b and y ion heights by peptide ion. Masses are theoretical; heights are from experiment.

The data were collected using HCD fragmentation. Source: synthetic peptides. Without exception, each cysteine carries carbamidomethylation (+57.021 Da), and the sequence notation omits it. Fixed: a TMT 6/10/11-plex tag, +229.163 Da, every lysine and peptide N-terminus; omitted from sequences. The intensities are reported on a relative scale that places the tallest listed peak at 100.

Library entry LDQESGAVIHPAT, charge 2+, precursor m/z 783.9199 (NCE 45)
{120.066, 4} (y1);
{191.103, 9} (y2);
{343.254, 33} (b1);
{458.281, 100} (b2);
{586.340, 30} (b3);
{715.382, 26} (b4);
{802.414, 18} (b5);
{859.436, 65} (b6);
{930.473, 59} (b7);
{1029.541, 12} (b8)

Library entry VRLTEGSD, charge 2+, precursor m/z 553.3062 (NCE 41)
{134.045, 78} (y1);
{221.077, 100} (y2);
{278.098, 17} (y3);
{329.239, 44} (b1);
{350.239, 17} (b4 2+);
{407.141, 4} (y4);
{414.761, 58} (b5 2+);
{443.271, 26} (b6 2+);
{485.340, 12} (b2);
{486.787, 40} (b7 2+);
{508.189, 4} (y5);
{598.424, 4} (b3);
{699.471, 6} (b4);
{777.374, 15} (y7);
{828.514, 14} (b5);
{885.536, 12} (b6)

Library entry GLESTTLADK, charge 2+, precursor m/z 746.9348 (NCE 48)
{287.192, 100} (b1);
{376.276, 83} (y1);
{400.276, 45} (b2);
{491.303, 12} (y2);
{529.318, 48} (b3);
{562.340, 13} (y3);
{616.350, 22} (b4);
{675.424, 5} (y4);
{717.398, 19} (b5);
{776.472, 3} (y5);
{818.446, 15} (b6);
{877.519, 2} (y6);
{931.530, 4} (b7);
{964.551, 2} (y7);
{1002.567, 2} (b8);
{1117.594, 3} (b9)

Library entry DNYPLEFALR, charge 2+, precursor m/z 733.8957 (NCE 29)
{175.119, 100} (y1);
{288.203, 7} (y2);
{345.197, 68} (b1);
{359.240, 9} (y3);
{459.240, 38} (b2);
{506.309, 76} (y4);
{622.303, 72} (b3);
{635.351, 5} (y5);
{719.356, 5} (b4);
{748.435, 4} (y6);
{832.440, 16} (b5);
{845.488, 49} (y7);
{961.483, 54} (b6);
{1008.551, 13} (y8);
{1108.551, 12} (b7);
{1122.594, 27} (y9);
{1179.588, 24} (b8);
{1292.672, 14} (b9)